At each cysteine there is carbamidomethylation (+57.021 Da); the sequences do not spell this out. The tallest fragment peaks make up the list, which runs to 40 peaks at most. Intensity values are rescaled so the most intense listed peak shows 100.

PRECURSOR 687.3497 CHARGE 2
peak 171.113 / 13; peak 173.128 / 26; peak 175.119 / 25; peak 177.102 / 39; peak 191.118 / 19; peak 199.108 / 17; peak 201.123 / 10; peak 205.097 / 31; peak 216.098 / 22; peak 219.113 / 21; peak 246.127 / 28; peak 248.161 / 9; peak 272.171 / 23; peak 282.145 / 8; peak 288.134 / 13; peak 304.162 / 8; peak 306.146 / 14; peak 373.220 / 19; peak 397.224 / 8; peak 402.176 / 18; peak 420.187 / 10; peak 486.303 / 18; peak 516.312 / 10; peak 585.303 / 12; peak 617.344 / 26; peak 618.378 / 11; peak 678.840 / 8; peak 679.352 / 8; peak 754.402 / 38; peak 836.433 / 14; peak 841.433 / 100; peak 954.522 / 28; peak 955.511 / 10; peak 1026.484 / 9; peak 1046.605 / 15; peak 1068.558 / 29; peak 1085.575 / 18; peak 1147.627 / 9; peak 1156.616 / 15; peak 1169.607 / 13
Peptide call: GFTNISHMLTPR (prob. 0.99)
Modified residues: none; Error: -5.3 ppm; Explained intensity: 72%; Bonds covered: 10 of 11; Neutral mass: 1372.685 Da; Residues the ladder does not order: G1-F2
Annotated peaks: [(171.113, "int(TP-CO)"), (173.128, "int(IS-CO)"), (175.119, "y1"), (177.102, "a2"), (199.108, "int(TP)"), (201.123, "int(IS)"), (205.097, "b2"), (216.098, "int(TN)"), (272.171, "y2"), (288.134, "b3-H2O"), (306.146, "b3"), (373.220, "y3"), (402.176, "b4-H2O"), (420.187, "b4"), (486.303, "y4"), (585.303, "y10(2+)"), (617.344, "y5"), (678.840, "prec-NH3(2+)"), (754.402, "y6"), (841.433, "y7"), (954.522, "y8"), (1068.558, "y9"), (1169.607, "y10")]

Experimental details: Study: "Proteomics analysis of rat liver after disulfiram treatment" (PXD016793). Sample: Rattus norvegicus. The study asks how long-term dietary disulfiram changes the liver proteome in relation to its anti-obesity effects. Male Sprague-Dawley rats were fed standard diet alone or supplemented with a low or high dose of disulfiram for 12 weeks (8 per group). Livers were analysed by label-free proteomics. Proteolytic enzyme: trypsin. Setup: Q Exactive, HCD.